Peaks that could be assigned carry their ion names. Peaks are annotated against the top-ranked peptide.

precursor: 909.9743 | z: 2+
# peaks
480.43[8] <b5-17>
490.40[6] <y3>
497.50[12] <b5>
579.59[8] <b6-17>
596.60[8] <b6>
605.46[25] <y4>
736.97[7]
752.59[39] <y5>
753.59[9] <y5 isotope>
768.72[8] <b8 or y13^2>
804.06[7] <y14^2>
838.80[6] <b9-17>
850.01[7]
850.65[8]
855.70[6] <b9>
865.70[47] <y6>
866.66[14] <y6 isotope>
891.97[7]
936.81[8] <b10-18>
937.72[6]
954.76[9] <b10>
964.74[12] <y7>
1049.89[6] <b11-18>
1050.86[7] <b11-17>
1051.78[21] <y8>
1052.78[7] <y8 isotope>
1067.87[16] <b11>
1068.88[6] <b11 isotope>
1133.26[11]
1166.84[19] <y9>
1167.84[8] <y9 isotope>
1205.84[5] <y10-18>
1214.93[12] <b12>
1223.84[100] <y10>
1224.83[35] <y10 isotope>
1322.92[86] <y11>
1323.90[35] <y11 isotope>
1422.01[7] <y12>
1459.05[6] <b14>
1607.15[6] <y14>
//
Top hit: IVANVVGDSVLFDEWR
Assignment confidence: near certain, 99%
Other candidates: n/a
Modified residues: none
Elemental formula: C83H127N21O25
Matched intensity: 93%
Bonds covered: 12 of 15
Measured neutral mass: 1817.934 Da
Order not fixed by the main ion series: I1-V2, A3-N4, W15-R16

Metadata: Sample from Selaginella moellendorffii. Sample conditions: run type: fraction series; material: green tissue; extract: native protein extract, size exclusion chromatography; fraction: SEC fraction 26. Proteins were subjected to digestion with trypsin. These spectra were measured on Orbitrap Fusion Lumos. Fragment tolerance: 0.5 m/z.